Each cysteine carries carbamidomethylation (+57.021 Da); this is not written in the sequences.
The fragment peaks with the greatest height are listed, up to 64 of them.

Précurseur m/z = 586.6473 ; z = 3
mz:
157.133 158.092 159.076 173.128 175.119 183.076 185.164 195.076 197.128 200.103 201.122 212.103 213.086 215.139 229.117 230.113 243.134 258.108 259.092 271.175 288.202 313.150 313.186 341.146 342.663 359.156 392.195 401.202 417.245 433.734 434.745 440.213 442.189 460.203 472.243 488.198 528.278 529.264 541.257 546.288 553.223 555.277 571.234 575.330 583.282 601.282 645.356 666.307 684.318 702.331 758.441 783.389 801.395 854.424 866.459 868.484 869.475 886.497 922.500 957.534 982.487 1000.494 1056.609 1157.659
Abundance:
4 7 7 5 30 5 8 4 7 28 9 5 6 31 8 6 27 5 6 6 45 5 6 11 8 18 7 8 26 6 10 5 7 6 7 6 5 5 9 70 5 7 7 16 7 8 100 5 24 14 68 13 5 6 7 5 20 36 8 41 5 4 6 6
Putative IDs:
#1 IETGAETVAQLVEELR 99%
PTMs: none
Error: -0.4 ppm
Intensity explained: 82%
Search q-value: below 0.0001
Source protein: Molybdopterin synthase sulfur carrier subunit (moaD, Q5LMD0)
Protein's organism: Ruegeria pomeroyi
Measured neutral mass: 1756.920 Da
Labelled peaks: 645.356 = y5; 546.288 = y4; 758.441 = y6; 288.202 = y2; 957.534 = y8; 886.497 = y7; 215.139 = a2; 175.119 = y1; 200.103 = int. AQ; 243.134 = b2; 417.245 = y3; 684.318 = b7-H2O; 869.475 = y7-NH3; 359.156 = int. ETGA; 702.331 = b7; 783.389 = b8-H2O; 434.745 = y7-H2O(2+); 201.122 = int. TV; 401.202 = b4; 601.282 = b6; 229.117 = int. VE; 158.092 = y1-NH3; 472.243 = b5; 159.076 = int. TG; 1056.609 = y9; 854.424 = b9-H2O; 259.092 = int. EE; 1157.659 = y10; 230.113 = int. TGA; 271.175 = y2-NH3; 313.186 = int. AQL; 528.278 = y4-H2O; 258.108 = int. GAE; 212.103 = int. TGA-H2O; 801.395 = b8; 529.264 = y4-NH3; 982.487 = b10-H2O; 868.484 = y7-H2O; 173.128 = int. TV-CO; 1000.494 = b10

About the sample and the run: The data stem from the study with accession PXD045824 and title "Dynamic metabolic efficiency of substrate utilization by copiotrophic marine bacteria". Species listed for the study: Alteromonas macleodii and Ruegeria pomeroyi DSS-3. Enzyme used for proteolysis: trypsin. Measured on Orbitrap Fusion.